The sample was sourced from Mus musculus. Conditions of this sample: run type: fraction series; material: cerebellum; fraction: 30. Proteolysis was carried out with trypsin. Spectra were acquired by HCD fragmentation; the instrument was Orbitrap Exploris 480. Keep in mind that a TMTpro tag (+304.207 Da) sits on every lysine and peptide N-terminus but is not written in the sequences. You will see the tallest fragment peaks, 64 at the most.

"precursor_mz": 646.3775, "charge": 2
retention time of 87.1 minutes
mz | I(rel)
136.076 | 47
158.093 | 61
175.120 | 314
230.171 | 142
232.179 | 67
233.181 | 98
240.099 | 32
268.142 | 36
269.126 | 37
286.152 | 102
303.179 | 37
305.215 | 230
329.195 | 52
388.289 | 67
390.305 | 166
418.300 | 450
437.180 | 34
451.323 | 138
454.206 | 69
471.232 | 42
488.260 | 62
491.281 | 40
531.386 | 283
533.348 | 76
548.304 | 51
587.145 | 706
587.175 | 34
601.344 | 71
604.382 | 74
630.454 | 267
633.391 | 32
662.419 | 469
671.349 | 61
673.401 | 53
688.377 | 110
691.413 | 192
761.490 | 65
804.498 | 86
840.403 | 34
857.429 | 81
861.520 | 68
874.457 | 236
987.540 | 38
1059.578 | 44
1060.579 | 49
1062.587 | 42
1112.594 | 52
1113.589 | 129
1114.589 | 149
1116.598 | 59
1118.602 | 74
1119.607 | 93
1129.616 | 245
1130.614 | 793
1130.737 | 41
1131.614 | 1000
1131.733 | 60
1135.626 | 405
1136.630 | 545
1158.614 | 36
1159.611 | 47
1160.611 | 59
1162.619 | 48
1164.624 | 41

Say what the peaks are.
418.300 b1 | 175.120 y1 | 874.457 y7 | 305.215 cleaved tag | 691.413 b3 | 390.305 a1 | 688.377 y6 | 286.152 y2-NH3 | 804.498 b4 | 857.429 y7-NH3 | 604.382 b2 | 601.344 y5 | 861.520 b5 | 488.260 y4 | 158.093 y1-NH3 | 671.349 y6-NH3 | 673.401 b3-H2O | 471.232 y4-NH3 | 303.179 y2

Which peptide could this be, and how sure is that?
#1 LWSLGQQR (almost certain)

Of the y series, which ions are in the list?
y1, y2, y4, y5, y6 and y7.

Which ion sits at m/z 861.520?
The signal at m/z 861.520 corresponds to b5, namely the first 5 residues (LWSLG), charge 1+.

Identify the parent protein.
WD repeat-containing protein 48 (Wdr48, Q8BH57), residues 236 to 243.

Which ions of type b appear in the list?
b1, b2, b3, b4 and b5.